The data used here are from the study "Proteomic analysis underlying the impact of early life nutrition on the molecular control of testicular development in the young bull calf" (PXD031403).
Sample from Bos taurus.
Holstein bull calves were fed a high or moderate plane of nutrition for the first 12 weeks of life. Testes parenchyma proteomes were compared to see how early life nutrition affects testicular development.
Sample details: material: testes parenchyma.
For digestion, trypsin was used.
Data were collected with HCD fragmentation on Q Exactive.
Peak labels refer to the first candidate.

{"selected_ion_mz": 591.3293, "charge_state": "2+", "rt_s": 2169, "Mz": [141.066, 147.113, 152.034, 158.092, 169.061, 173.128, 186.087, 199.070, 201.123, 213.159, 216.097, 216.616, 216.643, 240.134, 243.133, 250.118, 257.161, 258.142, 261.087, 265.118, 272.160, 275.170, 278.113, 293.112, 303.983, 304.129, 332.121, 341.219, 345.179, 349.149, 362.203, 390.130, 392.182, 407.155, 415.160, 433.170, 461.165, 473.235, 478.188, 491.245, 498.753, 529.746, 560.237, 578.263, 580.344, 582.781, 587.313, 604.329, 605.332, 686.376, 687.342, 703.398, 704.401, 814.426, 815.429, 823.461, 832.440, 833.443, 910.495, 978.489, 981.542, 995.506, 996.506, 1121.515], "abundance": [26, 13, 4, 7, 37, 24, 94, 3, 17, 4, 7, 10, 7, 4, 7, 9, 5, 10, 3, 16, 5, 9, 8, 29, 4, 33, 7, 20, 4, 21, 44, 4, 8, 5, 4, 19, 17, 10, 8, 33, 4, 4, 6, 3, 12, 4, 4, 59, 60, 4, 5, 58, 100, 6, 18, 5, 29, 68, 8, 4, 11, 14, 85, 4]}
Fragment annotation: 173.13 a2+, 341.22 y3+, 201.12 b2+, 147.11 y1+, 580.34 y6+, 981.54 y11+, 910.50 y10+, 823.46 y9+, 272.16 b3+
Top candidate: SLASGSVPAAPPK [tentative, 50%]